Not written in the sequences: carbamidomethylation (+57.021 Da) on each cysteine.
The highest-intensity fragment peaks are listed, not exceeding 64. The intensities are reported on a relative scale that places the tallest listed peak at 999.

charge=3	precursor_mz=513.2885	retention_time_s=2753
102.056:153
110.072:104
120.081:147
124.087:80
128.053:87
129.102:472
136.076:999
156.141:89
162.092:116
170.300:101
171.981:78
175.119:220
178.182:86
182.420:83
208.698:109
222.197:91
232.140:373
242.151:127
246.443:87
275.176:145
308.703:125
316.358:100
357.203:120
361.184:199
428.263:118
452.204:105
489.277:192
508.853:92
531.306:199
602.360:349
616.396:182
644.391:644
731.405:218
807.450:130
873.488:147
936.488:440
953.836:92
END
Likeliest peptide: FRLNLYELKEGR
Posterior probability: 0.99
Modified residues: none
Theoretical neutral mass: 1536.8413 Da
Precursor mass error: +1.6 ppm
Bond coverage: 8 of 11
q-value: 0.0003
Source protein: Proteasome subunit beta type-3 (PSMB3, P49720)
Position in protein: 69-80
Stretches of unproven order: F1-N4
Peak labels: [(102.056, "imm. E"), (120.081, "imm. F"), (136.076, "imm. Y"), (175.119, "y1"), (232.140, "y2"), (357.203, "y6-H2O++"), (361.184, "y3"), (489.277, "y4"), (531.306, "b4"), (602.360, "y5"), (616.396, "a5"), (644.391, "b5"), (731.405, "y6"), (807.450, "b6"), (936.488, "b7")]

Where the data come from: Species sampled: Homo sapiens. The sample: run type: fraction series; material: kidney cortex biopsy, pooled; fraction: gel slice 20. Protein digestion was performed with trypsin. The instrument in this experiment was Q Exactive HF.